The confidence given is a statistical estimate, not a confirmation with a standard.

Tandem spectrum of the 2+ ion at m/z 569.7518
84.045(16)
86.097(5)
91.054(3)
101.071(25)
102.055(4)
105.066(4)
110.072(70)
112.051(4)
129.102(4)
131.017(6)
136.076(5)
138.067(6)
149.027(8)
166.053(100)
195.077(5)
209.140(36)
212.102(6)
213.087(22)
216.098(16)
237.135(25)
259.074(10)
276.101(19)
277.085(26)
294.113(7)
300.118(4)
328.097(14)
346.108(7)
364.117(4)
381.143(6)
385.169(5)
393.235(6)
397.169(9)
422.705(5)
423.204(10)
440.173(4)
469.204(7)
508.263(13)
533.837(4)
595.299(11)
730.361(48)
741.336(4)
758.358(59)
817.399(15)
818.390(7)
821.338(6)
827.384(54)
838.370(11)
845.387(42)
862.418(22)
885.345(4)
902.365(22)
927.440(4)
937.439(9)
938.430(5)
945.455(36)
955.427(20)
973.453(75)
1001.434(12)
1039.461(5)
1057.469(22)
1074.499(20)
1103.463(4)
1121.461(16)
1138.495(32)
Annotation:
166.053 y1 +M(+15.99)
294.113 y2 +Q
381.143 y3 +S
902.365 y7
1001.434 y8 +V
237.135 b2 +HV
393.235 b3 +R
508.263 b4 +D
595.299 b5 +S
758.358 b6 +Y
845.387 b7 +S
423.204 b7++
973.453 b8 +Q
102.055 y1-CH4SO
276.101 y2-H2O
277.085 y2-NH3
364.117 y3-NH3
838.370 y7-CH4SO
885.345 y7-NH3
937.439 y8-CH4SO
741.336 b6-NH3
827.384 b7-H2O
955.427 b8-H2O
209.140 a2
730.361 a6
817.399 a7
945.455 a8
1138.495 precursor
216.098 internal SQ
84.045 Q-NH3 immonium
101.071 Q immonium
110.072 H immonium
136.076 Y immonium
Sequence: HVRDSYSQM(+15.99) 99%
Explained intensity: 77%; Backbone bonds with an ion: 8 of 8; Protein: Probable phospholipid-transporting ATPase IIB (ATP9B, O43861); Measured neutral mass: 1137.489 Da; Order taken from the database: none

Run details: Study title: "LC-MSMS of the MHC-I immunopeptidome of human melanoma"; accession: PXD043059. Sample organism: Homo sapiens. Recorded for this sample: extract: MHC class I immunoprecipitated peptides. Peptides analyzed as is, no protease digest. Instrument = orbitrap.